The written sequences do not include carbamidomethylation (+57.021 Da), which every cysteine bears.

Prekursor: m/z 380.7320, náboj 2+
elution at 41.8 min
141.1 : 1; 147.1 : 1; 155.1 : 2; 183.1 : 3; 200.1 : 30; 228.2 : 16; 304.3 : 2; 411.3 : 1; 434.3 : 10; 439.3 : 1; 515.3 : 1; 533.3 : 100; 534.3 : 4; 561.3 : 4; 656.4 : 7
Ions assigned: [(147.1, "y1"), (434.3, "y4"), (533.3, "y5"), (228.2, "b2"), (411.3, "b4-NH3"), (200.1, "a2"), (534.3, "y5 M+1")]
Peptide matches:
1. NIVTSVK (99%)
Modifications: none | Precursor error: +0.5 ppm | Cleavages seen: 3 of 6 | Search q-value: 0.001 | Source protein: Chemotaxis protein (B9G79_03480, A0A1Z3N5E6) | Location: 406-412 | Organism: Bdellovibrio bacteriovorus

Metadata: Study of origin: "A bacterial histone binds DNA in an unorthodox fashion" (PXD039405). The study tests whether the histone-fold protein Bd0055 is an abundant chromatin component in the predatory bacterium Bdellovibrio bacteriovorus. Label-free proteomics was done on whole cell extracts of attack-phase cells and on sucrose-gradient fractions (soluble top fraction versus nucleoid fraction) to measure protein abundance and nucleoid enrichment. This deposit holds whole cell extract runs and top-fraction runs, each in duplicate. Recorded for this sample: organism: Bdellovibrio bacteriovorus; material: cells; extract: sucrose gradient top fraction (soluble cytosolic proteins); method: LTQ Orbitrap Velos, CID, 120 min stepped gradient. Digestion enzyme: trypsin. Dissociation method: CID. Low-resolution MS/MS; allow 0.5 m/z on fragment masses.